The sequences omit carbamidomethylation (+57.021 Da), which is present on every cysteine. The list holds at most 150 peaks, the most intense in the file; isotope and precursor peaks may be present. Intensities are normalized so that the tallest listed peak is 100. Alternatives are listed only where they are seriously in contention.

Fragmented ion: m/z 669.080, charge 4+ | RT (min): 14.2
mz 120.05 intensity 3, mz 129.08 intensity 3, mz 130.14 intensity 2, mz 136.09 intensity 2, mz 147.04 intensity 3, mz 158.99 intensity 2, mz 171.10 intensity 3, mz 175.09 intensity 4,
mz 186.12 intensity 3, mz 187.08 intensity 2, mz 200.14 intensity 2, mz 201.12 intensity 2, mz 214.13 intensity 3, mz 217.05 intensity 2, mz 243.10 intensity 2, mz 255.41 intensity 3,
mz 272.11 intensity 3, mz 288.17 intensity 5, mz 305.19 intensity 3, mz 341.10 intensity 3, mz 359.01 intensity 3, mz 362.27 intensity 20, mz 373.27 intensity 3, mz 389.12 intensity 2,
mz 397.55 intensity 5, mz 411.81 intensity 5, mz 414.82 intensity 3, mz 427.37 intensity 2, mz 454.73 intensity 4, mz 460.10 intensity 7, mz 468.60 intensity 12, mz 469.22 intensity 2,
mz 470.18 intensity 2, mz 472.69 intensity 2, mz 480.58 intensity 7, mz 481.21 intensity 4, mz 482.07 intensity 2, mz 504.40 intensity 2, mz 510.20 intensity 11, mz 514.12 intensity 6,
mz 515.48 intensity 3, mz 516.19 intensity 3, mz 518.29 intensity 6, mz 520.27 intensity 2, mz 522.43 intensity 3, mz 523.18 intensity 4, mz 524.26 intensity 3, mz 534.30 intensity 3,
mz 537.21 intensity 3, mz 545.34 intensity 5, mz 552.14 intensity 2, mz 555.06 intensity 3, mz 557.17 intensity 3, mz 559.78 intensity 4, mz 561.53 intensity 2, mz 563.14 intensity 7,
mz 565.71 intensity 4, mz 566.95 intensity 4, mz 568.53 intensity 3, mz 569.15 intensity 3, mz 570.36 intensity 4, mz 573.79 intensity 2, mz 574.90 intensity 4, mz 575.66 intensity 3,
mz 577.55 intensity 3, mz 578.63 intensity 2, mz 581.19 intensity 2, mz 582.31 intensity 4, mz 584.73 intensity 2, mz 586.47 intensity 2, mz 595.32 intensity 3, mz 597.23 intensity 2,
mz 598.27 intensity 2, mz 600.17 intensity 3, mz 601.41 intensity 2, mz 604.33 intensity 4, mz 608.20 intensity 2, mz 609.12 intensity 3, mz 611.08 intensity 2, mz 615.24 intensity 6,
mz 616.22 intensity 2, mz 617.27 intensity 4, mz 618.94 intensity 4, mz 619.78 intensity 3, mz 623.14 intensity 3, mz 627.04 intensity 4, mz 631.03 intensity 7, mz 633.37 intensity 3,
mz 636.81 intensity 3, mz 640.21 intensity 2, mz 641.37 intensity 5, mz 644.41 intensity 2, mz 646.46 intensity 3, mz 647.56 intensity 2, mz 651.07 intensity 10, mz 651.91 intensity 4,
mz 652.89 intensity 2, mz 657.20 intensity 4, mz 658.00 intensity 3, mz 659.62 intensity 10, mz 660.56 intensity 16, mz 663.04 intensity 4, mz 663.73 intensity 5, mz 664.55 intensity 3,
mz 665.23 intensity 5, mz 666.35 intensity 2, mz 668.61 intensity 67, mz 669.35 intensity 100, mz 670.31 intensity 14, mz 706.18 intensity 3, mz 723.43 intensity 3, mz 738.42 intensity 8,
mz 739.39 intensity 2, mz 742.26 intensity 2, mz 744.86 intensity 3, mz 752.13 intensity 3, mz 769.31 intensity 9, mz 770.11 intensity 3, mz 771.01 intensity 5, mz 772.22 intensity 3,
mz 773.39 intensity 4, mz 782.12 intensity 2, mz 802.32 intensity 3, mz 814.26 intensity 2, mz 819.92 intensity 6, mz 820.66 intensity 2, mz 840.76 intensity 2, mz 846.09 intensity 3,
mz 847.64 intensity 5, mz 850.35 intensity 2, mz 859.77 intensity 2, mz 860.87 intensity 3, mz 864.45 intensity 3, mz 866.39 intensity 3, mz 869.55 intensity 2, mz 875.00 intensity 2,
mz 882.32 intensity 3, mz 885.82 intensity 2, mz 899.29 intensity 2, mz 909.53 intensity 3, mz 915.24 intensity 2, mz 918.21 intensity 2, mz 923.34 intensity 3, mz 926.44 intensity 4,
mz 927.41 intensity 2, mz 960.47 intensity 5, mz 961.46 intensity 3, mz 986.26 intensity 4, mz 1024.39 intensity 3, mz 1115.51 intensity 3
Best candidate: RESHVNVNVTPTSHEAANDTPEIR, near certain, 99%
Monoisotopic mass: 2672.2903 Da; Backbone bonds with an ion: 13 of 23
Annotation:
| m/z | ion |
|---|---|
| 175.09 | y1 |
| 288.17 | y2 |
| 514.12 | y4 |
| 615.24 | y5 |
| 1115.51 | y10 |
| 769.31 | y14 2+ |
| 819.92 | y15 2+ |
| 869.55 | y16 2+ |
| 926.44 | y17 2+ |
| 651.07 | y18 3+ |
| 373.27 | b3 |
| 510.20 | b4 |
| 609.12 | b5 |
| 723.43 | b6 |
| 362.27 | b6 2+ |
| 468.60 | b8 2+ |
| 518.29 | b9 2+ |
| 129.08 | a1 |
| 616.22 | y5 isotope |

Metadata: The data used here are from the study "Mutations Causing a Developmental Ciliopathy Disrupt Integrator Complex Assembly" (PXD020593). Species listed for the study: Drosophila melanogaster and Homo sapiens. Experimental condition: strain: S2. The protease here was trypsin. The peptides were measured on Orbitrap Fusion. Fragments were measured at unit resolution, so match them within 0.5 m/z.